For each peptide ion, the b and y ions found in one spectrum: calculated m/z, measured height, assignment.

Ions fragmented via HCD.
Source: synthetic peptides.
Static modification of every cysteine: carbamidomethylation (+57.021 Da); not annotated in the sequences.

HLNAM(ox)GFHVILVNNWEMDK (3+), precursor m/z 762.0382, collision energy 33
peak 147.11 / 618 y1
peak 251.15 / 970 b2
peak 262.14 / 348 y2
peak 393.18 / 414 y3
peak 462.71 / 999 b8^2+
peak 512.25 / 496 b9^2+
peak 568.79 / 539 b10^2+
peak 625.33 / 160 b11^2+
peak 674.86 / 123 b12^2+
peak 708.30 / 189 y5
peak 787.36 / 509 b7
peak 924.41 / 137 b8
peak 936.39 / 199 y7
peak 946.47 / 144 b16^2+
peak 1035.46 / 386 y8
peak 1148.54 / 526 y9
peak 1261.62 / 480 y10

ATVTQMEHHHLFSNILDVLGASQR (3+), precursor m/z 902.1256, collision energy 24
peak 173.09 / 51 b2
peak 175.12 / 79 y1
peak 272.16 / 22 b3
peak 303.18 / 16 y2
peak 373.21 / 52 b4
peak 390.21 / 73 y3
peak 461.25 / 79 y4
peak 501.27 / 27 b5
peak 518.27 / 582 y5
peak 586.77 / 294 b10^2+
peak 631.35 / 382 y6
peak 632.31 / 14 b6
peak 643.31 / 430 b11^2+
peak 716.84 / 475 b12^2+
peak 730.42 / 333 y7
peak 760.36 / 130 b13^2+
peak 761.35 / 66 b7
peak 817.38 / 565 b14^2+
peak 835.45 / 117 y15^2+
peak 845.45 / 637 y8
peak 873.92 / 999 b15^2+
peak 898.41 / 46 b8
peak 903.98 / 120 y16^2+
peak 930.46 / 354 b16^2+
peak 958.53 / 808 y9
peak 972.51 / 120 y17^2+
peak 987.98 / 436 b17^2+
peak 1035.47 / 88 b9
peak 1037.03 / 117 y18^2+
peak 1037.51 / 384 b18^2+
peak 1071.62 / 112 y10
peak 1094.05 / 263 b19^2+
peak 1102.56 / 136 y19^2+
peak 1122.57 / 67 b20^2+
peak 1158.08 / 80 b21^2+
peak 1166.58 / 105 y20^2+
peak 1172.53 / 58 b10
peak 1185.66 / 107 y11
peak 1201.60 / 23 b22^2+
peak 1217.11 / 190 y21^2+
peak 1266.64 / 59 y22^2+
peak 1272.69 / 197 y12
peak 1285.61 / 35 b11
peak 1419.76 / 208 y13
peak 1432.68 / 26 b12
peak 1532.84 / 51 y14

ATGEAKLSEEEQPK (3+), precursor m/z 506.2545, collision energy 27
peak 147.11 / 53 y1
peak 173.09 / 191 b2
peak 244.17 / 63 y2
peak 480.24 / 67 y8^2+
peak 501.27 / 87 y4
peak 544.29 / 41 y9^2+
peak 573.27 / 33 b11^2+
peak 579.80 / 170 y10^2+
peak 630.31 / 117 y5
peak 637.30 / 61 b12^2+
peak 644.33 / 102 y11^2+
peak 672.84 / 999 y12^2+
peak 723.36 / 179 y13^2+
peak 759.35 / 40 y6
peak 846.38 / 41 y7
peak 959.47 / 43 y8

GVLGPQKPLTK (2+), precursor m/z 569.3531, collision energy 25
peak 147.11 / 107 y1
peak 157.10 / 91 b2
peak 248.16 / 89 y2
peak 270.18 / 109 b3
peak 327.20 / 119 b4
peak 361.24 / 12 y3
peak 406.26 / 208 y7^2+
peak 424.26 / 4 b5
peak 434.77 / 571 y8^2+
peak 458.30 / 134 y4
peak 491.31 / 999 y9^2+
peak 496.30 / 10 b10^2+
peak 540.84 / 24 y10^2+
peak 586.39 / 43 y5
peak 680.41 / 38 b7
peak 714.45 / 17 y6
peak 777.46 / 5 b8
peak 811.50 / 274 y7
peak 868.53 / 350 y8
peak 890.55 / 67 b9
peak 981.61 / 98 y9
peak 991.59 / 71 b10

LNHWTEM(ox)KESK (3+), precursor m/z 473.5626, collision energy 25
peak 147.11 / 163 y1
peak 228.13 / 289 b2
peak 234.14 / 408 y2
peak 319.66 / 247 y5^2+
peak 365.19 / 144 b3
peak 527.75 / 287 y8^2+
peak 528.75 / 140 b8^2+
peak 593.27 / 334 b9^2+
peak 596.28 / 999 y9^2+
peak 636.79 / 168 b10^2+
peak 638.32 / 171 y5
peak 652.32 / 172 b5
peak 653.30 / 646 y10^2+
peak 781.36 / 135 b6

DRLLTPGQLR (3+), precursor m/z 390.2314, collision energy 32
peak 175.12 / 960 y1
peak 272.14 / 238 b2
peak 285.67 / 421 y5^2+
peak 288.20 / 191 y2
peak 300.18 / 51 b5^2+
peak 385.22 / 422 b3
peak 416.26 / 121 y3
peak 473.28 / 840 y4
peak 498.30 / 580 b4
peak 570.34 / 999 y5
peak 599.35 / 213 b5